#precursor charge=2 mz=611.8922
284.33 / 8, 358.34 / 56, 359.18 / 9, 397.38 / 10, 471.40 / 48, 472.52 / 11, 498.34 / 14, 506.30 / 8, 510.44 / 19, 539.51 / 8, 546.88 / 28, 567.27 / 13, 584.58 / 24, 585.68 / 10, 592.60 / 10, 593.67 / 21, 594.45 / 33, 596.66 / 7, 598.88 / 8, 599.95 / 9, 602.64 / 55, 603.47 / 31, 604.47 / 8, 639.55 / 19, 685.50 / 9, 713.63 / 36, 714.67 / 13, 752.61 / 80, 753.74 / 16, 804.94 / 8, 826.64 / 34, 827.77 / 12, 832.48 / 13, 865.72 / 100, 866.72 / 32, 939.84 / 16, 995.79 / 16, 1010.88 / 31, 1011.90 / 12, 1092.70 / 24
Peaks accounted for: 358.34 -> y3 +PNK | 471.40 -> y4 +L | 584.58 -> y5 +I | 713.63 -> y6 +E | 826.64 -> y7 +L | 939.84 -> y8 +L | 1010.88 -> y9 +A | 284.33 -> b3 +VLA | 397.38 -> b4 +L | 510.44 -> b5 +L | 639.55 -> b6 +E | 752.61 -> b7 +I | 865.72 -> b8 +L | 602.64 -> precursor-18^2 | 359.18 -> y3 M+1 | 472.52 -> y4 M+1 | 585.68 -> y5 M+1 | 714.67 -> y6 M+1 | 753.74 -> b7 M+1 | 827.77 -> y7 M+1 | 866.72 -> b8 M+1 | 1011.90 -> y9 M+1
Interpretation: VLALLEILPNK [99%]
Modifications: none; Molecular formula: C58H103N13O15; Monoisotopic mass: 1221.7697 Da; Error: +0.2 ppm; Bond coverage: 7 of 10; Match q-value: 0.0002; Protein: Magnesium transporter (SELMODRAFT_231708, D8RIJ0); Protein positions: 87-97; Taxon: Selaginella moellendorffii; Neutral mass: 1221.770 Da; Order taken from the database: V1-L2, P9-K11

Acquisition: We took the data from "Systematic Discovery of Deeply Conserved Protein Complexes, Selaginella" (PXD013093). Source organism: Selaginella moellendorffii. Conditions of this sample: run type: fraction series; material: green tissue; extract: native protein extract, size exclusion chromatography; fraction: SEC fraction 04. Protease for the digest: trypsin. Note that the instrument was Orbitrap Fusion Lumos. Fragment tolerance: 0.5 m/z.